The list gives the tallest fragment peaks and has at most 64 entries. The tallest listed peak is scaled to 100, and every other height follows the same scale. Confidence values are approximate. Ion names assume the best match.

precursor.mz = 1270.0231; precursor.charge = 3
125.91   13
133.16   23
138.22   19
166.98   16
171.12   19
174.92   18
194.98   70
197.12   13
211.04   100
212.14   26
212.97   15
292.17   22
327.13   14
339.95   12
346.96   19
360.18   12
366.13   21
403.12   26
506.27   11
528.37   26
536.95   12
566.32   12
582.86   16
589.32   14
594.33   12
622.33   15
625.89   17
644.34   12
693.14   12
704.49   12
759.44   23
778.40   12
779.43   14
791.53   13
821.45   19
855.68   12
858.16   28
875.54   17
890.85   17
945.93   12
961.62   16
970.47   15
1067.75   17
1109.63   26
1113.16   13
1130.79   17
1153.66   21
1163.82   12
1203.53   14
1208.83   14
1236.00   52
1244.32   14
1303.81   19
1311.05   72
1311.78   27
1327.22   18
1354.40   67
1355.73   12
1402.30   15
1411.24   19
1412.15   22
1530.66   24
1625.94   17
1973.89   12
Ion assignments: {"y(8)^2": 506.27, "y(25)^2": 1311.05, "y(26)^2 +S": 1354.40, "y(27)^2 +L": 1411.24, "b(9)": 875.54, "b(7)-H2O": 644.34, "b(8)-NH3": 759.44, "b(10)-H2O": 970.47, "b(2) or y(1)": 174.92, "y(15)^2 or y(7)": 855.68}
Plausible peptides: {"SSTSPTTNVLLSPLSVATALSALSLGAEQRTESIIHR": "fairly confident, 90%"}
Modifications: none | Elemental formula: C163H279N47O57 | Error: +2.5 ppm | Cleavages seen: 5 of 36 | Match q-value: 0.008 | Protein: Pigment epithelium-derived factor (SERPINF1, P36955) | Order not shown by the fragments: S1-V9, P13-Q29, R30-R37

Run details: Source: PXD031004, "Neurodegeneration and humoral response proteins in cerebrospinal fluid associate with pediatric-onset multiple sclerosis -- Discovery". Sampled organism(s): Homo sapiens. The sample: material: cerebrospinal fluid; time: first demyelinating attack. The protein sample was treated with trypsin for digestion. Tandem mass spectra were obtained on Orbitrap Fusion. Fragment masses are of low resolution, good to about 0.5 m/z.